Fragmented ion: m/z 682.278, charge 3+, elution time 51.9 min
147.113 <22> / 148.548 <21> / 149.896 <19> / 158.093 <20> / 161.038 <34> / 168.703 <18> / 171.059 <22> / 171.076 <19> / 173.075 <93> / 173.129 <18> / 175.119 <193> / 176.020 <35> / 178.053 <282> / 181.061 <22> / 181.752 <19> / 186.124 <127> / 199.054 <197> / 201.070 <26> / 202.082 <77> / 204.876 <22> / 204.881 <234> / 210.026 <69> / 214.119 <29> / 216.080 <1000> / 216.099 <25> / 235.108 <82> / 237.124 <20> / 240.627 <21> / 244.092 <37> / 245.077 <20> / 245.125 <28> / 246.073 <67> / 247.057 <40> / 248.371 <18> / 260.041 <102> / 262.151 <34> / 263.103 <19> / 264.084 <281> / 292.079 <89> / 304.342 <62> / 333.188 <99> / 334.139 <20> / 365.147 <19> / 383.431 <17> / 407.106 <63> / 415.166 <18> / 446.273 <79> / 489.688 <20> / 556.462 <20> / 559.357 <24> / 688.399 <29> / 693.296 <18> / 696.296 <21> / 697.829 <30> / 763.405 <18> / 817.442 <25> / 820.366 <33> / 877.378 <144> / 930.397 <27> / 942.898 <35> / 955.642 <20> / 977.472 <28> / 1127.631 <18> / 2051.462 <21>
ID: C(+57.02)MDEDC(+57.02)TRC(+57.02)EELLASR [99%]
Modifications: carbamidomethylation on C1, carbamidomethylation on C6 and carbamidomethylation on C9
Elemental formula: C77H129N25O32S4
Calculated mass: 2043.8118 Da
Matched intensity: 27%
Bond coverage: 12 of 15
Neutral mass: 2043.812 Da
Residues the ladder does not order: E4-D5, C6-R8
Peak assignments:
158.093	y1-NH3
175.119	y1
245.125	y2-NH3
262.151	y2
264.084	a2
292.079	b2
333.188	y3
407.106	b3
446.273	y4
559.357	y5
688.399	y6
697.829	y11++
817.442	y7
877.378	y14++
942.898	y15++
977.472	y8

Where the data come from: Digestion of the proteins employed trypsin. MS used: Q Exactive.